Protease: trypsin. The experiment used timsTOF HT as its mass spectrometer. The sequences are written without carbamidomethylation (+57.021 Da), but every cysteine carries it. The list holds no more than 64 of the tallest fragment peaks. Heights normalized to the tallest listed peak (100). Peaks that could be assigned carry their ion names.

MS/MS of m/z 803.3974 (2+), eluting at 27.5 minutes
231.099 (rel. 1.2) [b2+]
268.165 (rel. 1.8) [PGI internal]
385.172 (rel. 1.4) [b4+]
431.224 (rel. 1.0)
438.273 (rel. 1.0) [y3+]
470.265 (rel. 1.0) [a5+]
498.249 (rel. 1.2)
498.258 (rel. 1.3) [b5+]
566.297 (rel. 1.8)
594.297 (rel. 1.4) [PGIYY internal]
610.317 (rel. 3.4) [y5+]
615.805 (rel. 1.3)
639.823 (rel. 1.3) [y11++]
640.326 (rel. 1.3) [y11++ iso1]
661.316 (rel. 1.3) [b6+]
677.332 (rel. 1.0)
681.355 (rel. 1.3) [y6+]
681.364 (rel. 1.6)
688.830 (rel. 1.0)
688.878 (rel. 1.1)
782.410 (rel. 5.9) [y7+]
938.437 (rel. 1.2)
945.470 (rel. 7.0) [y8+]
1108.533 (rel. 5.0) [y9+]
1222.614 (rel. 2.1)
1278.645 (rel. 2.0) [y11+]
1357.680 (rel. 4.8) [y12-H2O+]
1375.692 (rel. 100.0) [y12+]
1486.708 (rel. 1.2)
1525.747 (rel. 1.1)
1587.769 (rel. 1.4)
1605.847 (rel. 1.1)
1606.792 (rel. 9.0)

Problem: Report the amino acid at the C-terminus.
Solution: Lysine, K.

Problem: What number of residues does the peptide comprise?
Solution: Its length is 14 residues.

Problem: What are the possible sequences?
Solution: TEPGIYYTAGDKYK
Match confidence: 99%

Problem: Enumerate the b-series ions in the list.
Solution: b2, b4, b5 and b6.

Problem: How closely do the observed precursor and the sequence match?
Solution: Calculation gives m/z 803.3934, hence an error of +5.0 ppm.

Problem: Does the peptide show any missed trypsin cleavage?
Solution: Yes; the enzyme missed 1, after K12.

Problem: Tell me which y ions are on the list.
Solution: y3, y5, y6, y7, y8, y9, y11 and y12.